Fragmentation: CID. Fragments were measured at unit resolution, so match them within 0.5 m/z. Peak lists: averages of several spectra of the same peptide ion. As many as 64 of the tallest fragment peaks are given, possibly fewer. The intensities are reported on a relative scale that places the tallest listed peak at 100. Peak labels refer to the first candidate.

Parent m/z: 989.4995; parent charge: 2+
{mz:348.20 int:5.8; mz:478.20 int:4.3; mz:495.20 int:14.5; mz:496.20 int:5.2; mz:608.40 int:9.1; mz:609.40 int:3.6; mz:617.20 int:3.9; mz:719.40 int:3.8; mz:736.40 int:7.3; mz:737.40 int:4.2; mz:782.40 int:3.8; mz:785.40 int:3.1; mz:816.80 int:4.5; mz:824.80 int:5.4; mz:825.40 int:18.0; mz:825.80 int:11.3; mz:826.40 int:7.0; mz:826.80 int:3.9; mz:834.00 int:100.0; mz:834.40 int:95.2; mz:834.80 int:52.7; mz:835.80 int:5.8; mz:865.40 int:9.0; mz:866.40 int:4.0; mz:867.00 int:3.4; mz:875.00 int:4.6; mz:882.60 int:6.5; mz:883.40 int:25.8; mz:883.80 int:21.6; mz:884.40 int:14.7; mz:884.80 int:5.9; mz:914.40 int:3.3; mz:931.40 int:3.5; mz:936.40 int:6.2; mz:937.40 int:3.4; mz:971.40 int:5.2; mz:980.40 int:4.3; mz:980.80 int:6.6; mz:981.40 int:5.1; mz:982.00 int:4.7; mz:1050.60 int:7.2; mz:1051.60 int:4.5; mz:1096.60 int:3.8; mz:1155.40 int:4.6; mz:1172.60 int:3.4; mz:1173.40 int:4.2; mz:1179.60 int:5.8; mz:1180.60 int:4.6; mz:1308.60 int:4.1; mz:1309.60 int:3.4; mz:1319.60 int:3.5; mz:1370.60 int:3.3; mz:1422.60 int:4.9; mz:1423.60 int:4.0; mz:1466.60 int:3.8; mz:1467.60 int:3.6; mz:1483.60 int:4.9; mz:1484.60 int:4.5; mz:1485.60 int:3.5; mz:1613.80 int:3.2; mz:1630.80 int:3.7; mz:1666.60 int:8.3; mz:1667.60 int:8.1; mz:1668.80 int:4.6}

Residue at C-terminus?
K = lysine.

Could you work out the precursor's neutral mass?
1976.984 Da, where the mass equals 2 times (m/z − 1.00728).

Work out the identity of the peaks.
348.20 = y3 +NSK, 495.20 = y4 +F, 608.40 = y5 +I, 736.40 = y6 +Q, 865.40 = y7 +E, 936.40 = y8 +A, 1050.60 = y9 +N, 1179.60 = y10 +E, 1308.60 = y11 +E, 1422.60 = y12 +N, 785.40 = y13++ +F, 1666.60 = y14 +P, 834.00 = y14++, 883.40 = y15++ +V, 1370.60 = b12, 1483.60 = b13 +I, 1630.80 = b14 +F, 478.20 = y4-NH3, 719.40 = y6-NH3, 782.40 = b7-NH3, 1096.60 = b10-NH3, 1466.60 = b13-NH3, 1613.80 = b14-NH3, 496.20 = y4 isotope, 609.40 = y5 isotope, 737.40 = y6 isotope, 866.40 = y7 isotope, 937.40 = y8 isotope, 1051.60 = y9 isotope, 1180.60 = y10 isotope, 1309.60 = y11 isotope, 1423.60 = y12 isotope, 1467.60 = b13-NH3 isotope, 1484.60 = b13 isotope, 1667.60 = y14 isotope

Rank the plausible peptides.
LVVPFNEENAEQIFNSK (high)

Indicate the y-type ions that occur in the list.
y3, y4, y5, y6, y7, y8, y9, y10, y11, y12, y13, y14 and y15.

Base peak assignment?
m/z 834.00 is labelled y14++, which refers to the last 14 residues (PFNEENAEQIFNSK), charge 2+.

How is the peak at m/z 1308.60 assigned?
That peak, m/z 1308.60, is y11: the last 11 residues (EENAEQIFNSK), charge 1+.

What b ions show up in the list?
b12, b13 and b14.